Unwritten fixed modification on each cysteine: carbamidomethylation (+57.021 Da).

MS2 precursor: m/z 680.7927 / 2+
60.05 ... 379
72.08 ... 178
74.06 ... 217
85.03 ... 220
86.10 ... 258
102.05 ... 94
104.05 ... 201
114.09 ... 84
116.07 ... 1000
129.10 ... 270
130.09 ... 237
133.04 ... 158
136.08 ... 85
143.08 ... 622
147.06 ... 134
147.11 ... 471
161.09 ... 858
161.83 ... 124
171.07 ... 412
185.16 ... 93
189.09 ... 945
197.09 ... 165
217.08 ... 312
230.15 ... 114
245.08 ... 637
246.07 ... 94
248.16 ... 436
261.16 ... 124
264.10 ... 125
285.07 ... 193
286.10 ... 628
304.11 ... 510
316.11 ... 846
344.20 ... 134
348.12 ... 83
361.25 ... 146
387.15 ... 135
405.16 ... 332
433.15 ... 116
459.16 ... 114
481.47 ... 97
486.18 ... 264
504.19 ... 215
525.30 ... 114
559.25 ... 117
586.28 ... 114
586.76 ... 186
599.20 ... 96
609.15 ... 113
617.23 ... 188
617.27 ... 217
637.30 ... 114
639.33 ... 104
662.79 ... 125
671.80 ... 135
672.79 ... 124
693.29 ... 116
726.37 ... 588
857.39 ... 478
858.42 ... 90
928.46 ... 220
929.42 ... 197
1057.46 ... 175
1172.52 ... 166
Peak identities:
| m/z | ion |
|---|---|
| 147.11 | y1 +K |
| 248.16 | y2 +T |
| 361.25 | y3 +I |
| 639.33 | y5 +DY |
| 726.37 | y6 +S |
| 857.39 | y7 +M |
| 928.46 | y8 +A |
| 1172.52 | y10 +DE |
| 586.76 | y10²⁺ |
| 189.09 | b2 +ST |
| 304.11 | b3 +D |
| 504.19 | b5 +EA |
| 130.09 | y1-NH3 |
| 230.15 | y2-H2O |
| 171.07 | b2-H2O |
| 286.10 | b3-H2O |
| 486.18 | b5-H2O |
| 617.23 | b6-H2O |
| 161.09 | a2 |
| 671.80 | p-H2O²⁺ |
| 217.08 | int TD |
| 245.08 | int DE |
| 316.11 | int DEA |
| 74.06 | immonium T |
| 86.10 | immonium L/I |
| 102.05 | immonium E |
| 104.05 | immonium M |
| 136.08 | immonium Y |
Peptide matches:
1) STDEAMSDYITK | confident
Calculated monoisotopic mass: 1359.5864 Da; Share of listed intensity explained: 60%; Cleavages seen: 9 of 11; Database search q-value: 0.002; Stretches of unproven order: S1-T2, D8-Y9

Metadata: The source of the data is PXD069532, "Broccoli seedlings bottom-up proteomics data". Species: Brassica oleracea var. italica. The sample: material: seedlings. The proteins had been digested by trypsin. Which instrument and fragmentation? 6550 iFunnel Q-TOF LC/MS and HCD.